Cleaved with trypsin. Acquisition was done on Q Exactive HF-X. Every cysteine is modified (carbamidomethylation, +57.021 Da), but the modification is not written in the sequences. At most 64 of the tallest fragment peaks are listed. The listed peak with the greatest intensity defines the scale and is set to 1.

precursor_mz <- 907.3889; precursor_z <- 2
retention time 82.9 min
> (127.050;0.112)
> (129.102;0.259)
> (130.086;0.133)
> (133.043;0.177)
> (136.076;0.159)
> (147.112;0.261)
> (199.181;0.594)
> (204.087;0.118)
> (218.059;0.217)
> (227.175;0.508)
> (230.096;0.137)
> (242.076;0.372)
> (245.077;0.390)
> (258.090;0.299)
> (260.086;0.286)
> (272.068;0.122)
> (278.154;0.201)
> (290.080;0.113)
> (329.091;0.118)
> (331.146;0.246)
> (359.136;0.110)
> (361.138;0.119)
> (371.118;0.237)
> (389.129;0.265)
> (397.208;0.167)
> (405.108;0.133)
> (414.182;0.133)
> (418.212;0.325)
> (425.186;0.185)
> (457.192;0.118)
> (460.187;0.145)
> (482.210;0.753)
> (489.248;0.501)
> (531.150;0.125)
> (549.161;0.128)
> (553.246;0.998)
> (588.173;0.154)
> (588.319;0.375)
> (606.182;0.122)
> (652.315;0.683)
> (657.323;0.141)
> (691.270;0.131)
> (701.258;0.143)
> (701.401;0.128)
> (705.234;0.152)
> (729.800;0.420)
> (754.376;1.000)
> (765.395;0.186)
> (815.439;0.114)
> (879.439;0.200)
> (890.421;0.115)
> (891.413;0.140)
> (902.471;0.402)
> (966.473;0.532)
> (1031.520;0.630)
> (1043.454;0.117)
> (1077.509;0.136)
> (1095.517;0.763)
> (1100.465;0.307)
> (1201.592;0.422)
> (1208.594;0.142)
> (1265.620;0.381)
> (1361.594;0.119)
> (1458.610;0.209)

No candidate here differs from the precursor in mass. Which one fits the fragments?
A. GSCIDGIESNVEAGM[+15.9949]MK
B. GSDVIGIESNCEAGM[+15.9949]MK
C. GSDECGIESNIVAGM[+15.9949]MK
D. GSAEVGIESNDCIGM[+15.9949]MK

Pick C, GSDECGIESNIVAGM[+15.9949]MK.

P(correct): 85%
Competing matches: GSDECGIESNIVAGMM[+15.9949]K - 15%
Fragment matches (first sequence): 127.050 b2-H2O; 129.102 y1-H2O; 130.086 y1-NH3; 133.043 imm(C(cam)); 147.112 y1; 218.059 int(CG); 242.076 b3-H2O; 245.077 int(DE); 260.086 b3; 272.068 int(EC-H2O); 278.154 y2; 290.080 int(EC); 331.146 int(CGI); 371.118 b4-H2O; 389.129 b4; 405.108 int(DEC); 418.212 y4-CH4SO; 425.186 y3; 460.187 int(ECGI); 482.210 y4; 489.248 y5-CH4SO; 531.150 b5-H2O; 549.161 b5; 553.246 y5; 588.173 b6-H2O; 588.319 y6-CH4SO; 606.182 b6; 652.315 y6; 701.258 b7-H2O; 701.401 y7-CH4SO; 765.395 y7; 815.439 y8-CH4SO; 879.439 y8; 902.471 y9-CH4SO; 966.473 y9; 1031.520 y10-CH4SO; 1077.509 y10-H2O; 1095.517 y10; 1208.594 y11; 1265.620 y12